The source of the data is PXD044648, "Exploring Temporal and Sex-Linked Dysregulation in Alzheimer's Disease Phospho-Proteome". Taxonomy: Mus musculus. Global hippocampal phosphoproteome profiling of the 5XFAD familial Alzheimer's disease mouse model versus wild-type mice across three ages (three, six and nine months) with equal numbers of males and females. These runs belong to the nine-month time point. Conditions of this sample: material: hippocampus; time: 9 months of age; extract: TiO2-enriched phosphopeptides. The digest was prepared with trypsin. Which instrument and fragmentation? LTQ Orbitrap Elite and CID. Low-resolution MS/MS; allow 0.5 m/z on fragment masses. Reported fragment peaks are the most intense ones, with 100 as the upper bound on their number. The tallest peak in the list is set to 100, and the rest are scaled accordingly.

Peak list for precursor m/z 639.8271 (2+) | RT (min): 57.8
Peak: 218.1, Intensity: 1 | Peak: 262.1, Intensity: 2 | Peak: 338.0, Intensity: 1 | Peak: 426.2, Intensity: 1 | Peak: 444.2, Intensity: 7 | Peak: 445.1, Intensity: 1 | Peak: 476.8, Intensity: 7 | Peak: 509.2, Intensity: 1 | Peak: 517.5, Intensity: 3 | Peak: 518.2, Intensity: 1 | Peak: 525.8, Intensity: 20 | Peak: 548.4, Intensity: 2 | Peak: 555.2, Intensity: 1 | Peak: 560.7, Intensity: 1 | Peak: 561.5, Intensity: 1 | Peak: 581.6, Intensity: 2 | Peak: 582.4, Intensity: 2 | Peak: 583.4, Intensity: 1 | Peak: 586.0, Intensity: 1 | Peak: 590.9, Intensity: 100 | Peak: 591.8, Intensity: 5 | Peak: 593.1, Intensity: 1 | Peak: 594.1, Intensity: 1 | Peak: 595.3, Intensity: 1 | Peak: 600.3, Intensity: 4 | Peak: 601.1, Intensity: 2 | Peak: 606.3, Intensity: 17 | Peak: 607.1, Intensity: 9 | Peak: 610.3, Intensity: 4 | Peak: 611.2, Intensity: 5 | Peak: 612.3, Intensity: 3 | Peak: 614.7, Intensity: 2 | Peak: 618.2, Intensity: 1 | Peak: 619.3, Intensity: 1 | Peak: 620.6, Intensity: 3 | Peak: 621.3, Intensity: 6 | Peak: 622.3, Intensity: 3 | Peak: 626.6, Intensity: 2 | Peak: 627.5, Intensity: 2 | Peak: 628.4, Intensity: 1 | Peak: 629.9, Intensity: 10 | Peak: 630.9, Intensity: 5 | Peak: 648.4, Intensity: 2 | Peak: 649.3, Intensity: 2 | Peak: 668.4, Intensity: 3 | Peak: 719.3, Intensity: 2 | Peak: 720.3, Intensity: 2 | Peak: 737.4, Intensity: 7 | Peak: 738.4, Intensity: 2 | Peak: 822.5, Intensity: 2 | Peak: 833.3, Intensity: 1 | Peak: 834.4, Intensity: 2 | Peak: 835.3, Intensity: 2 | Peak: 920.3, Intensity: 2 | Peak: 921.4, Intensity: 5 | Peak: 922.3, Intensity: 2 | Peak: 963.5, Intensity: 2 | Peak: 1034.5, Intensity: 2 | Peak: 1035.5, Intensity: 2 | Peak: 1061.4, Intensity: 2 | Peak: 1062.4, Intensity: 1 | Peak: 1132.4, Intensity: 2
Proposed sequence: QVESFEDLRR
Chance of being right: 0.90
Other possibilities: none
PTMs: none; Elemental formula: C54H87N17O19; Theoretical neutral mass: 1277.6364 Da; Intensity explained: 43%; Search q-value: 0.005; Source protein: THO complex subunit 2 (Thoc2, B1AZI6); Taxon: Mus musculus
Marked peaks: b5 (590.9), y8^2+ (525.8), b5 iso1 (591.8), a8 (920.3)